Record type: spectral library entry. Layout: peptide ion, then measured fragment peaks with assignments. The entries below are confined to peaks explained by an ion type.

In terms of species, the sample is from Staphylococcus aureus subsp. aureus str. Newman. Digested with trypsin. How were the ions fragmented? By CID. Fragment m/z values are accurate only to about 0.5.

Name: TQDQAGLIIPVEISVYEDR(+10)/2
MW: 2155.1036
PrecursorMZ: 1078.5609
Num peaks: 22
592.38 2 y4
691.49 2 y5
696.35 3 b7-H2O
697.37 4 b7-NH3
714.33 3 b7
778.44 6 y6
809.41 9 b8-H2O
827.47 11 b8
891.50 2 y7
922.56 12 b9-H2O
940.55 13 b9
1037.54 3 b10
1216.65 100 y10
1217.54 2 y10 isotope
1329.72 46 y11
1330.67 3 y11 isotope
1442.93 18 y12
1555.90 3 y13
1564.87 3 b15
1612.94 9 y14
1684.07 3 y15
1728.01 2 b16
Match probability: 0.99